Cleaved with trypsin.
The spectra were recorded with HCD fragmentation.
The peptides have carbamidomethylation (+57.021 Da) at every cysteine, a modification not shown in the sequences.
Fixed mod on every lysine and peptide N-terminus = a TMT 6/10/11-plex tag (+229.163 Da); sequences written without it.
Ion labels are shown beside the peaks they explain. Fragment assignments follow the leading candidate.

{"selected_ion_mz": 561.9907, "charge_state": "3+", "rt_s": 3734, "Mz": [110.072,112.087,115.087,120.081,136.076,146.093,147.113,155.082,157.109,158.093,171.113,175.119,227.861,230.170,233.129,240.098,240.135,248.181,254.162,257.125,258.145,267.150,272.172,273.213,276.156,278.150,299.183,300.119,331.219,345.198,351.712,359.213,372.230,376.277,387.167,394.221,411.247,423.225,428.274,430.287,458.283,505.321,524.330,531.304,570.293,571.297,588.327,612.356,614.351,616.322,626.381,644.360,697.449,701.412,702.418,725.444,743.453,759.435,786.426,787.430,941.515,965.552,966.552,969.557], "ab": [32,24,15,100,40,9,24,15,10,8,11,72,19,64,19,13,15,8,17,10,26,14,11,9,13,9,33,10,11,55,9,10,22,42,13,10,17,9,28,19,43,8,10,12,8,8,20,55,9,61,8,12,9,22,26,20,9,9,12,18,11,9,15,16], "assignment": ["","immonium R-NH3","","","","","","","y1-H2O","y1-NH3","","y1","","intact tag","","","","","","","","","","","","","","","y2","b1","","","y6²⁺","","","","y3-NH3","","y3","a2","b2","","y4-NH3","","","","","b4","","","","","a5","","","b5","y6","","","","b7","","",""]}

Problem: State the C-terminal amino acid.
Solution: Arginine [R].

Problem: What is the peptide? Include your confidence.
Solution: DIPGLTDTTIPRR
Estimated confidence: 0.99

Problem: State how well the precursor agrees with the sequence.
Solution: -0.9 ppm, based on a calculated m/z of 561.9912.

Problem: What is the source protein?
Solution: Small ribosomal subunit protein eS6 (RpS6, P29327), residues 120 to 132 (other genes whose proteins hold it: 1).

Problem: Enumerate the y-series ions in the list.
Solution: y1, y2, y3 and y6.

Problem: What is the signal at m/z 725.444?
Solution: m/z 725.444 is assigned as b5, that is, the first 5 residues (DIPGL), charge 1+.